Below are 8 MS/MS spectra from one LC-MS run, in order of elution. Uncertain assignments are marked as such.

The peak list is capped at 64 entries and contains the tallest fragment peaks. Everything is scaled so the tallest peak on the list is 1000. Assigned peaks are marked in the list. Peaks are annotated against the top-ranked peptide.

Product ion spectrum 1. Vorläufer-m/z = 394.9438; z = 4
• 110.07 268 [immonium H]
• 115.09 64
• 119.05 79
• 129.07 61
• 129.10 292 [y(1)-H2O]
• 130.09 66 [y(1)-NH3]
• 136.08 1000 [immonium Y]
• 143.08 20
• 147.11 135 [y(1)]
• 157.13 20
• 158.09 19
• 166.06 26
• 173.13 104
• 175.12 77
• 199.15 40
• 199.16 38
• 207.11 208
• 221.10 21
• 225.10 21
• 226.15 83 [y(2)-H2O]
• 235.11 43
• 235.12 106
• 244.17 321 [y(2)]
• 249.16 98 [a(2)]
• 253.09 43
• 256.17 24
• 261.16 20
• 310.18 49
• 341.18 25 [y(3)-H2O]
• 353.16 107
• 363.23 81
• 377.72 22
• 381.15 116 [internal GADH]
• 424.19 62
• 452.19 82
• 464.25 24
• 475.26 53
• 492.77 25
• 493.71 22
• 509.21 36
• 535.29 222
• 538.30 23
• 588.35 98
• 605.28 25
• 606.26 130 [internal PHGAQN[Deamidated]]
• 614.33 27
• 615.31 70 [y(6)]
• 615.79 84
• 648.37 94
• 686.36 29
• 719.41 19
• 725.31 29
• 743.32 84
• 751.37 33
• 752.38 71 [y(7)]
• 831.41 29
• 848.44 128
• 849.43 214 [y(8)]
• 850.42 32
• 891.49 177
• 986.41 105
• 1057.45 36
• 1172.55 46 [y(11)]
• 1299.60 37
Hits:
* IYAGADHPHGAQN[Deamidated]PK - fair
* IYAGADHPHGAQ[Deamidated]NPK - speculative
Protein match: Large ribosomal subunit protein uL13 (rplM, A0A0B7GQB7) | Residues: 124-138 | Neutral mass: 1575.746 Da

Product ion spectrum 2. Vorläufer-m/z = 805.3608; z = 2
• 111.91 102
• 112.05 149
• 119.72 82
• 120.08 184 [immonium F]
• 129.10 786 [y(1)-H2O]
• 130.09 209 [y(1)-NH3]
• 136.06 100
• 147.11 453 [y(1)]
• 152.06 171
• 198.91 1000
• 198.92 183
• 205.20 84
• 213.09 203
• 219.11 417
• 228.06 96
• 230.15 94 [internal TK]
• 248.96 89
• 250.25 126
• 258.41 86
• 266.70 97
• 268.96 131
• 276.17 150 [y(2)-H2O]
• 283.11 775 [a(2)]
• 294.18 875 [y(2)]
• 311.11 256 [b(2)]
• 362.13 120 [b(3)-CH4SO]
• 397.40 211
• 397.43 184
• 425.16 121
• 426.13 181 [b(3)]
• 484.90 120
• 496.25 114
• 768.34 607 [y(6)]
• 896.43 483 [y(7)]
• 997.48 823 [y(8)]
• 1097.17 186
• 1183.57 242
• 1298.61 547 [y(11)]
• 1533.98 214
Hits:
* M[Oxidation]YDSVTKTEEDFK selected as M+1 - firm
Elemental formula: C69H105N15O27S | Share of listed intensity explained: 59% | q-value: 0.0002 | Neutral mass: 1608.707 Da (M+1 peak)

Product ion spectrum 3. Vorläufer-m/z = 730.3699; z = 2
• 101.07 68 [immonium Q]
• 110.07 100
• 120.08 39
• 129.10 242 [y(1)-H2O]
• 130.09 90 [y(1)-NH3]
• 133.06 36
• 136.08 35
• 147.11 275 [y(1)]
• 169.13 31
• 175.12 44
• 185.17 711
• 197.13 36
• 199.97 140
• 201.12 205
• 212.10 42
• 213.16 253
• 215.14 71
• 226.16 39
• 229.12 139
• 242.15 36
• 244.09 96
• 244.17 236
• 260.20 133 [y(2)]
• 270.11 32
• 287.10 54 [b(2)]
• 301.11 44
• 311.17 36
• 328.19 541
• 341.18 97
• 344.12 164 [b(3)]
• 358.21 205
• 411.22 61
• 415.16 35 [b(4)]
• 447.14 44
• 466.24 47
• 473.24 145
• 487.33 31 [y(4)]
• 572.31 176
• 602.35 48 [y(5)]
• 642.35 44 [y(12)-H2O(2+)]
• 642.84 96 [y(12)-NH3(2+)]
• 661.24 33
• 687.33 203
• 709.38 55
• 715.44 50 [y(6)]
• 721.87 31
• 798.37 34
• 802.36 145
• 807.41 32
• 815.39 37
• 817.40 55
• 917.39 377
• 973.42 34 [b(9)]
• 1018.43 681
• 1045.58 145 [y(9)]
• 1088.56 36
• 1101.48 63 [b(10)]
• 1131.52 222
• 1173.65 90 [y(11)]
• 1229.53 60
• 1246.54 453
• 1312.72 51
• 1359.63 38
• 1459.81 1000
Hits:
* [Carbamyl]-DQGASDKIDQVLK - good
Elemental formula: C60H102N18O24 | Error: -4.2 ppm | Share of listed intensity explained: 19% | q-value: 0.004 | Protein match: Oxaloacetate decarboxylase alpha chain (oadA, A0A0B7GW12) | Residues: 310-322 | Neutral mass: 1458.725 Da

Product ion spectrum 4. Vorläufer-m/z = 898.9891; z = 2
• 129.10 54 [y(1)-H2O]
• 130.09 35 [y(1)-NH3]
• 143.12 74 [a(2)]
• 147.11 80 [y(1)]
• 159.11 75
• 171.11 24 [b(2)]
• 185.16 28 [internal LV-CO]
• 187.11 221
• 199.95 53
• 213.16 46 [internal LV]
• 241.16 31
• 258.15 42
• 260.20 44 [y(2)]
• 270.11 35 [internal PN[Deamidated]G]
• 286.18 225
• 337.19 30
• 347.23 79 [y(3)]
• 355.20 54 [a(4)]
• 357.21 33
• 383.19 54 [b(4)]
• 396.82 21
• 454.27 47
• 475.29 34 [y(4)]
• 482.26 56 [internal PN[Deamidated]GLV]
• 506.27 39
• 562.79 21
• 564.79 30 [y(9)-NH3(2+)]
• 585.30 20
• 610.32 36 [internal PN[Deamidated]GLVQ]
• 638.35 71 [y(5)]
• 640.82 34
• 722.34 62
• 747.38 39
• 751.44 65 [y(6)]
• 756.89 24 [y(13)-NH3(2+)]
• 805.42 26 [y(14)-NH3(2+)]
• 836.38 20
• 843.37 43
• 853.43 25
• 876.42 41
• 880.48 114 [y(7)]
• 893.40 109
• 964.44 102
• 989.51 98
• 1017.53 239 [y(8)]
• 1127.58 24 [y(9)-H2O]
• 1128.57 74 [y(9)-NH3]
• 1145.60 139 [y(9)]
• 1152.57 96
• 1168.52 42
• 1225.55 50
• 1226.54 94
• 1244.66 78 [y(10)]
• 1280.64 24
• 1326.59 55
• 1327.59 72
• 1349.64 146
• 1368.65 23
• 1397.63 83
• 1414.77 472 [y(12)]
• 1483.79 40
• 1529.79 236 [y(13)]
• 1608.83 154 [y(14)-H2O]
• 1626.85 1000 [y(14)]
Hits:
* AVPN[Deamidated]GLVQHELYQSLK - good
Elemental formula: C81H129N21O25 | Error: +9.3 ppm | Share of listed intensity explained: 62% | Neutral mass: 1795.964 Da

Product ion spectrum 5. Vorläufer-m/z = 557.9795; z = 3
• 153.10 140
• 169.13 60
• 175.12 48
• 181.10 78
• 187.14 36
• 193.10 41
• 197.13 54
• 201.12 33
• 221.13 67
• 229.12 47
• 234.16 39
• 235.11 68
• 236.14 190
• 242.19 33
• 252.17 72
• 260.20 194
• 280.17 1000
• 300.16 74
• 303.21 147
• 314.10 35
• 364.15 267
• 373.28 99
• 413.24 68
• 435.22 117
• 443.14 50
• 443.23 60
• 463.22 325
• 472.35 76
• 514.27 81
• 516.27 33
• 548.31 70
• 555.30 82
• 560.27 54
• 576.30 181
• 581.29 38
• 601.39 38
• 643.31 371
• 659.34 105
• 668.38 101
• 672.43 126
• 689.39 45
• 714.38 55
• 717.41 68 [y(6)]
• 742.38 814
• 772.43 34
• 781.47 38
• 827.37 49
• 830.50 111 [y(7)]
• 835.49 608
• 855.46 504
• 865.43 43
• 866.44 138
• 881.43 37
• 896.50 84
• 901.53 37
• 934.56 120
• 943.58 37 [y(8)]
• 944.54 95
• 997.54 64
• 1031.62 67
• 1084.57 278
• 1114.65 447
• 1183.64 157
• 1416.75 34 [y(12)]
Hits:
* AALTN[Deamidated]EQIIEAIKEK - tentative
* AALTNEQ[Deamidated]IIEAIKEK - speculative
Neutral mass: 1670.917 Da

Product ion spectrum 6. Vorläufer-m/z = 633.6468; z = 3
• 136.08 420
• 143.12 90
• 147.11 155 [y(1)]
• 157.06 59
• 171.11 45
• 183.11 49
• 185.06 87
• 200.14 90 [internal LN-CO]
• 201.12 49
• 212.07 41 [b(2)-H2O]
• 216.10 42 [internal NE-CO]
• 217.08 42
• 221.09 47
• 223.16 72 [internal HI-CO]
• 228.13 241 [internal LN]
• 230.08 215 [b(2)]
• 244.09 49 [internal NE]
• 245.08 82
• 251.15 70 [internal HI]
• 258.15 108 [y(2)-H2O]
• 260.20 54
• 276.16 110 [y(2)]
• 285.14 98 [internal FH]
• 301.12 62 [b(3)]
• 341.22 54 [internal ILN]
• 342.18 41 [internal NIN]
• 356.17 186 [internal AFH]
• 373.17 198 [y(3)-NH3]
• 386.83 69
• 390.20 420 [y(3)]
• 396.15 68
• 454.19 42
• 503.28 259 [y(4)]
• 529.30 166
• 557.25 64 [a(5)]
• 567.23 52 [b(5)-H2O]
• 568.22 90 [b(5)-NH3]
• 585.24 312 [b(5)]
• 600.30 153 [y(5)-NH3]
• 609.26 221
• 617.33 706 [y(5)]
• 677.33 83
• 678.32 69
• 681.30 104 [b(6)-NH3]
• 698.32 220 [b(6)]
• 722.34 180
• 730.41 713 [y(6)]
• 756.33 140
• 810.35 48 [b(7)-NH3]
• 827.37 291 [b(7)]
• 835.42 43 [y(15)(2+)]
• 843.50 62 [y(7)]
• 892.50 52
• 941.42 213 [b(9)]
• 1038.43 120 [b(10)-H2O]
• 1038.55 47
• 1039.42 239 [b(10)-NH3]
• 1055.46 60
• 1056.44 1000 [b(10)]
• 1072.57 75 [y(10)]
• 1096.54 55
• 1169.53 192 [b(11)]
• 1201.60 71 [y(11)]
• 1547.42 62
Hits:
* NN[Deamidated]AFHIEGGDILNINEK - fair
* N[Deamidated]NAFHIEGGDILNINEK - speculative
Protein match: Arginine deiminase (arcA, A0AAE6IX00) | Residues: 209-225 | Neutral mass: 1897.919 Da

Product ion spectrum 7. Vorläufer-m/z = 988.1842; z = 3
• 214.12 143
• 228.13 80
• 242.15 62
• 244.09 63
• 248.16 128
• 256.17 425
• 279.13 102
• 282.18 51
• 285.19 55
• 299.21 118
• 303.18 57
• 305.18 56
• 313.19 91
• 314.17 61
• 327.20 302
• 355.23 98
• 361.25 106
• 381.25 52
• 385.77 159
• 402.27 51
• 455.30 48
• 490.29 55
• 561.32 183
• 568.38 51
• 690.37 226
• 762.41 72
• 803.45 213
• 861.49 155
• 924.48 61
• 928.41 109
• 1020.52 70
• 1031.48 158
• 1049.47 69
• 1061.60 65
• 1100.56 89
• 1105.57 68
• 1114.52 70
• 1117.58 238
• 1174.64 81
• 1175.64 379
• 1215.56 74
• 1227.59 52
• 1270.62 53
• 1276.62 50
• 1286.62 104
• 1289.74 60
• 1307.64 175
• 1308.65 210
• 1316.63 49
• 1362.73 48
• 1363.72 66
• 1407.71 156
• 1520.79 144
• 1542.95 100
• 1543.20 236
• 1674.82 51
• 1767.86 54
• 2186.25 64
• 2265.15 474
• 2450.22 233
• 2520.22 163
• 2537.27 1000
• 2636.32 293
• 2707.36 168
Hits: no confident match
Neutral mass: 2961.531 Da

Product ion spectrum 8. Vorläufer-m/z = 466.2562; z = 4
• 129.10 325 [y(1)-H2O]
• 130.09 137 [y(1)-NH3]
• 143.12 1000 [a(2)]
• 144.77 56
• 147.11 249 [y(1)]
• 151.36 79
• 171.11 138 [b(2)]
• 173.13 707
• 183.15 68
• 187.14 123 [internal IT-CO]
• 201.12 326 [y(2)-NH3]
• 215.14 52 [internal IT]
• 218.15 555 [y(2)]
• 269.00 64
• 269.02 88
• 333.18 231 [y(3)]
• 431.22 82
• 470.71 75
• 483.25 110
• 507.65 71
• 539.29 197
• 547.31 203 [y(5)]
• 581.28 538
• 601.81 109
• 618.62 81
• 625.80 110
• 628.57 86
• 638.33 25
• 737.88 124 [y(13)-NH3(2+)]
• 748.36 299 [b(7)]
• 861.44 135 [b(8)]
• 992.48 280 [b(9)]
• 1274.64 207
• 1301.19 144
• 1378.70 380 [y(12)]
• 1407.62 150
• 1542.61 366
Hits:
* GITVLPEIMIPLTIDAK, carrying a calcium ion in place of two protons (+37.947 Da) at an undetermined site - good
Protein match: Pyruvate, phosphate dikinase (ppdK, A0A0B7GVS2) | Residues: 713-729 | Neutral mass: 1860.996 Da

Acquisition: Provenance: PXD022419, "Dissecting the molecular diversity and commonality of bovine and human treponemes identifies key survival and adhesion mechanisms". Sample details: organism: Treponema phagedenis; material: cell pellet. Proteolysis: trypsin. Acquired on Q Exactive.